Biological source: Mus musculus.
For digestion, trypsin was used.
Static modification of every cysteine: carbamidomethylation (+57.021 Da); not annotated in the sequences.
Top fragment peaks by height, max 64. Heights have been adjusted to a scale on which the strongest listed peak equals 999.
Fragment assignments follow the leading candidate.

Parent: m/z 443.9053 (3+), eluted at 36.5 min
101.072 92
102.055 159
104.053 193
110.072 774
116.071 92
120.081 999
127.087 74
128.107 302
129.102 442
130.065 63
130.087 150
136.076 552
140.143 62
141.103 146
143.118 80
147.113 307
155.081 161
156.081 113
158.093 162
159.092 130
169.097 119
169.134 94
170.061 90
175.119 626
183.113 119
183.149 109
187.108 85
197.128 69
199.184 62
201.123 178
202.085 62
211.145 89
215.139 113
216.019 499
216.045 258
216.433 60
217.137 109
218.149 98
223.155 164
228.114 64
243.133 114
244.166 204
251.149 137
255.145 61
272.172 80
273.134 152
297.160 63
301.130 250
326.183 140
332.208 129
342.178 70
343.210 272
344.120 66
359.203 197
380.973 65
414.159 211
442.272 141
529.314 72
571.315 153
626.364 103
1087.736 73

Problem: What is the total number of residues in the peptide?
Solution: Length: 11 residues.

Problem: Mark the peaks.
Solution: y1 (175.12), y3 (343.21), y4 (442.27), y5 (571.32), b2 (301.13), b4 2+ (273.13), y1-NH3 (158.09), y3-NH3 (326.18), b3-H2O (414.16), imm E (102.06), imm M (104.05), imm H (110.07), imm Y (136.08)

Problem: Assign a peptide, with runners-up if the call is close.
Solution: HYMITLEVPAR (almost certain, 98%)

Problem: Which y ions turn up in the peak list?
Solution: y1, y3, y4 and y5.

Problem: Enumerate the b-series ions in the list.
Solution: b2 and b4.

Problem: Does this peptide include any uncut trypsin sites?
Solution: It has none.